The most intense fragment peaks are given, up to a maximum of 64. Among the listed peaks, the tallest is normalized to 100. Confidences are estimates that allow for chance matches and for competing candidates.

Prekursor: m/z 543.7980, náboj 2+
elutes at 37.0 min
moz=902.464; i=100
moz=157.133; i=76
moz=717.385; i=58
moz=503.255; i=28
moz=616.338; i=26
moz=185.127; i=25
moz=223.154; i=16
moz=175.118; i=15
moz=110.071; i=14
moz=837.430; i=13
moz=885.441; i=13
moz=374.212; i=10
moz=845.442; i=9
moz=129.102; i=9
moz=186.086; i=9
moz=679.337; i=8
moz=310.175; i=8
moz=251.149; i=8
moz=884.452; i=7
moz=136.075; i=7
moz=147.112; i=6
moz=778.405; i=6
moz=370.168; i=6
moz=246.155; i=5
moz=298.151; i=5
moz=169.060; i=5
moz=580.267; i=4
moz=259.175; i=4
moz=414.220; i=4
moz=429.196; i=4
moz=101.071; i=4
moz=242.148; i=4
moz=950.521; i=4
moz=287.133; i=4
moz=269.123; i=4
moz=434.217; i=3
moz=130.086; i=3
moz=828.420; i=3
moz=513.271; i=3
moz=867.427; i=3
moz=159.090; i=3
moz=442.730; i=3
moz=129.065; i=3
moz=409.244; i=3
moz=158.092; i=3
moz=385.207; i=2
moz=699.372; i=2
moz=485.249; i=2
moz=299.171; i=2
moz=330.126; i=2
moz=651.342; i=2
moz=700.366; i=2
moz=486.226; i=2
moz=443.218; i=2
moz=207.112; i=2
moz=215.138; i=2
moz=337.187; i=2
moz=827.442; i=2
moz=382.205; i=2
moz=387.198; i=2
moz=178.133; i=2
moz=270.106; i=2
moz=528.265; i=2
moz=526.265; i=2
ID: AIGQTIEQAR
Estimated probability: 99%
Competing matches: none
Modified residues: none
Formula: C45H79N15O16
Theoretical neutral mass: 1085.5829 Da
Matched intensity: 71%
Bonds covered: 8 of 9
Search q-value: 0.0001
Order taken from the database: A1-I2
Explained peaks: 175.118 [y1]; 246.155 [y2]; 374.212 [y3]; 503.255 [y4]; 616.338 [y5]; 717.385 [y6]; 845.442 [y7]; 902.464 [y8]; 185.127 [b2]; 242.148 [b3]; 158.092 [y1-NH3]; 485.249 [y4-H2O]; 486.226 [y4-NH3]; 699.372 [y6-H2O]; 828.420 [y7-NH3]; 414.220 [y7-H2O++]; 884.452 [y8-H2O]; 885.441 [y8-NH3]; 442.730 [y8-H2O++]; 443.218 [y8-NH3++]; 157.133 [a2]; 186.086 [GQ internal]; 215.138 [TI internal]; 269.123 [GQT-H2O internal]; 287.133 [GQT internal]; 299.171 [IGQ internal]; 101.071 [immonium Q]

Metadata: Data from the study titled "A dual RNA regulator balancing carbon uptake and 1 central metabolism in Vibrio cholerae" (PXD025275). Biological source: Vibrio cholerae O1 biovar El Tor str. N16961. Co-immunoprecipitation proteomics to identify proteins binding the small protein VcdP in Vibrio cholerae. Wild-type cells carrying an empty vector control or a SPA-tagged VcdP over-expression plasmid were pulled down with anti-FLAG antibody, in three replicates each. Experimental condition: material: cell lysate immunoprecipitate; genotype: wild type with SPA-tagged vcdP over-expression plasmid; treatment: anti-FLAG pull-down; medium: LB; time: mid-log phase. Enzymatic digestion was performed using trypsin. The measurements used Q Exactive Plus as the mass spectrometer and HCD for fragmentation.